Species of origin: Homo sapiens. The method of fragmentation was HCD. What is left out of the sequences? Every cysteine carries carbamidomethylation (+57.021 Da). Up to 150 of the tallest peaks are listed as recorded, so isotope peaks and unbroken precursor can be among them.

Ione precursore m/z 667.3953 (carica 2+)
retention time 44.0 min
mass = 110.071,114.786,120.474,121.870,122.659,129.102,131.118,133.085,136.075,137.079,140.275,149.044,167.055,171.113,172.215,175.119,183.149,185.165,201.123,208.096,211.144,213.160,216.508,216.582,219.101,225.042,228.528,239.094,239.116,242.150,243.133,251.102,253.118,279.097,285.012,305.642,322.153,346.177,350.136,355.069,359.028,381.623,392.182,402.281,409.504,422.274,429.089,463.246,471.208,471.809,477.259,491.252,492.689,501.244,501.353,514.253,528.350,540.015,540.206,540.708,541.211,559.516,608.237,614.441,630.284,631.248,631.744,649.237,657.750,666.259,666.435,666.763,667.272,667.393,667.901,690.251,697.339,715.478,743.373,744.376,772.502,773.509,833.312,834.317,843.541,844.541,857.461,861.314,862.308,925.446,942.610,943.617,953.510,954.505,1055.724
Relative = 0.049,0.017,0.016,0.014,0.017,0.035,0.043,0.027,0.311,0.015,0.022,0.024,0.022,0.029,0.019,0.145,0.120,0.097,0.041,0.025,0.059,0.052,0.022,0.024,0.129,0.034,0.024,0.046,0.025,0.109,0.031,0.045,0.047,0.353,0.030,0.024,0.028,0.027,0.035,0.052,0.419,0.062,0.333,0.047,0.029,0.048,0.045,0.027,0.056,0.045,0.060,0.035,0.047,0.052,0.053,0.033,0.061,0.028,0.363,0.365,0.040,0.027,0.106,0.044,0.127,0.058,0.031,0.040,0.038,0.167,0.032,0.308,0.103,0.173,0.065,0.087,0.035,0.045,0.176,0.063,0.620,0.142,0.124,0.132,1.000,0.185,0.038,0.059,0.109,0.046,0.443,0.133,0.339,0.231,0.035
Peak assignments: 175.119 (y1) | 402.281 (y3) | 501.353 (y4) | 614.441 (y5) | 715.478 (y6) | 772.502 (y7) | 843.541 (y8) | 422.274 (y8^2+) | 942.610 (y9) | 471.809 (y9^2+) | 528.350 (y10^2+) | 279.097 (b2) | 392.182 (b3) | 491.252 (b4) | 251.102 (a2) | 667.393 (prec^2+) | 171.113 (int. VA) | 185.165 (int. IV-28) | 213.160 (int. IV) | 136.075 (imm Y) | 137.079 (imm Y iso1) | 667.901 (prec^2+ iso1) | 773.509 (y7 iso1) | 844.541 (y8 iso1) | 943.617 (y9 iso1)
Proposed sequence: YDIVAGTIVVKR, near certain
Modifications: none | Calculated monoisotopic mass: 1332.7765 Da | Precursor error: -0.4 ppm | Matched intensity: 46% | Bond coverage: 9 of 11 | Taxon: Homo sapiens | Observed mass: 1332.776 Da